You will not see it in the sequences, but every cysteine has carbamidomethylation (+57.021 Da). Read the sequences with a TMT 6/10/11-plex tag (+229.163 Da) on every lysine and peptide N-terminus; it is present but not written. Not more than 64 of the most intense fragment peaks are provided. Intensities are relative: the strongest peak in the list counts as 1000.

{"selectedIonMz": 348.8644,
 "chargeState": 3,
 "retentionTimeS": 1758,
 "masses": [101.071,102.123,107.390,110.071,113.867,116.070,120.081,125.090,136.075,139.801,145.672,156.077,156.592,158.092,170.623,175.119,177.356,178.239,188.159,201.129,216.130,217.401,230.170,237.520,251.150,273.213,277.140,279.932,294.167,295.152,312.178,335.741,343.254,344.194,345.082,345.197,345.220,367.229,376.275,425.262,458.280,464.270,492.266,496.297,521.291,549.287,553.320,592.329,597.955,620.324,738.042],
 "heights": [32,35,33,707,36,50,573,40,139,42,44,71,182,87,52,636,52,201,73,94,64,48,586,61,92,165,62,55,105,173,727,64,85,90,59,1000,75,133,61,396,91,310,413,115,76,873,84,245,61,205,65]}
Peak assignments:
  110.071 immonium H
  120.081 immonium F
  156.592 y2^2
  158.092 y1-NH3
  175.119 y1
  230.170 whole tag
  251.150 internal-LH
  294.167 y2-H2O
  295.152 y2-NH3
  312.178 y2
  345.197 b1
  425.262 y3
  464.270 a2
  492.266 b2
  496.297 y4
  521.291 a3
  549.287 b3
  553.320 y5
  592.329 a4
  620.324 b4
First choice: DFGALHR
Reliability: secure
Calculated monoisotopic mass: 1043.5715 Da
Intensity explained: 77%
Cleavages seen: 6 of 6
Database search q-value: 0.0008
Species: Felis catus
Observed mass: 1043.571 Da
Peptide ends: one end was not made by the enzyme

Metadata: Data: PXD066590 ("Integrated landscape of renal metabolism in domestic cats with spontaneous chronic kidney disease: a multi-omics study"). The sample comes from Felis catus. Proteolytic enzyme: trypsin. Tandem mass spectra were obtained on Orbitrap Fusion Lumos.